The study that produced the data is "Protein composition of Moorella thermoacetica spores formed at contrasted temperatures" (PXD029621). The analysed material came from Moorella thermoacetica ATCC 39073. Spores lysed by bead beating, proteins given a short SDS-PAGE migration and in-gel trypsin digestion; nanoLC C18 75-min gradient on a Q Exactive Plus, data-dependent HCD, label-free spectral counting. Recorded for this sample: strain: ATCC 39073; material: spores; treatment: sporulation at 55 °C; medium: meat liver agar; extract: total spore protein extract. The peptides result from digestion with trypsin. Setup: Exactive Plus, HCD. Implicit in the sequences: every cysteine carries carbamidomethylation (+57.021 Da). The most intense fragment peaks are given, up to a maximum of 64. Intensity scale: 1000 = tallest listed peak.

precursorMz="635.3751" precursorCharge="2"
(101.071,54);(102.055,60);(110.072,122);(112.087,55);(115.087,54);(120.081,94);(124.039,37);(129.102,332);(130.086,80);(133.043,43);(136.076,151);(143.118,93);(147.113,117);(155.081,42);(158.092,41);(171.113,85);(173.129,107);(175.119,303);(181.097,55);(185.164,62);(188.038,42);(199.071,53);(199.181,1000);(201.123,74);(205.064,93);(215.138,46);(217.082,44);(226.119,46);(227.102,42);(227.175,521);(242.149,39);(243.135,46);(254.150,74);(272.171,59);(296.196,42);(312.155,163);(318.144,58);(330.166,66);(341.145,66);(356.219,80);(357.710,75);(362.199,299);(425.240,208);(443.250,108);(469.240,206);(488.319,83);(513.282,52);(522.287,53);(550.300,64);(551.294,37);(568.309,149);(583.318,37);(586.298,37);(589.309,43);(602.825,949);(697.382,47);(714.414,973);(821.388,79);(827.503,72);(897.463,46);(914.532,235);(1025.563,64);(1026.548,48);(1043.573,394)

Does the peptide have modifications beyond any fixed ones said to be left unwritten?
No, there is none to report.

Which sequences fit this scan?
LIESIPENKVK
Certainty: very strong

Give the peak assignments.
102.055 [Imm-E]; 129.102 [y1-H2O]; 130.086 [y1-NH3]; 147.113 [y1]; 173.129 [internal-SI-CO]; 199.071 [internal-ES-H2O]; 199.181 [a2]; 201.123 [internal-SI]; 215.138 [internal-IE-CO]; 217.082 [internal-ES]; 227.102 [internal-PE]; 227.175 [b2]; 243.135 [internal-IE]; 312.155 [internal-IES-H2O]; 330.166 [internal-IES]; 341.145 [internal-PEN]; 356.219 [b3]; 357.710 [y6++]; 425.240 [b4-H2O]; 443.250 [b4]; 469.240 [internal-PENK]; 488.319 [y4]; 513.282 [y9-H2O++]; 522.287 [y9++]; 568.309 [internal-PENKV]; 697.382 [y6-NH3]; 714.414 [y6]; 827.503 [y7]; 914.532 [y8]; 1025.563 [y9-H2O]; 1026.548 [y9-NH3]; 1043.573 [y9]

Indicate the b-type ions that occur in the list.
b2, b3 and b4.

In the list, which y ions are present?
y1, y4, y6, y7, y8 and y9.

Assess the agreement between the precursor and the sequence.
The expected m/z is 635.3743, making the error +1.3 ppm.